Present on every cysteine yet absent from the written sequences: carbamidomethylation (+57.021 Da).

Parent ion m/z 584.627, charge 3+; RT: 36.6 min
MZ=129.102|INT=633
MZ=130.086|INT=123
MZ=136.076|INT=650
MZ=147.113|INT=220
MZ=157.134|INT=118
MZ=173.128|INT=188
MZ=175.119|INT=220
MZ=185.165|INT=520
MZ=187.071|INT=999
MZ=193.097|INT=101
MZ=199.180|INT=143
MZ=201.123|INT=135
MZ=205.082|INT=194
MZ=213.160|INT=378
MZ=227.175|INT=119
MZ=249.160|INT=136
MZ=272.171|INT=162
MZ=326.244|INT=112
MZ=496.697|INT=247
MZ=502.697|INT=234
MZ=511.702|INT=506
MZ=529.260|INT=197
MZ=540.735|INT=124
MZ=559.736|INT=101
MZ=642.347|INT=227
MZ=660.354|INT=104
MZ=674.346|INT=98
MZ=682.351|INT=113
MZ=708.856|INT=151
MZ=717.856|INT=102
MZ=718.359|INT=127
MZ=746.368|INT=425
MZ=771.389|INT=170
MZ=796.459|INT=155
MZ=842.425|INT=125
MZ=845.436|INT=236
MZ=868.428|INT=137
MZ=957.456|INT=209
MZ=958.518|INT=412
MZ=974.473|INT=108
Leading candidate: KAAEEIEADKYVSIEG - high
Modifications: none | Calculated monoisotopic mass: 1750.8625 Da | Matched intensity: 34% | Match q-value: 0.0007 | Residues whose order the peaks leave open: K1-E5, K10-V12, E15-G16
Interpreted peaks: 136.076 Y immonium; 187.071 y2-H2O; 205.082 y2; 529.260 b5; 642.347 b6; 674.346 b12++; 708.856 b13-H2O++; 717.856 b13++; 718.359 b13++ isotope; 771.389 b7; 842.425 b8; 957.456 b9

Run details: The proteins had been digested by trypsin.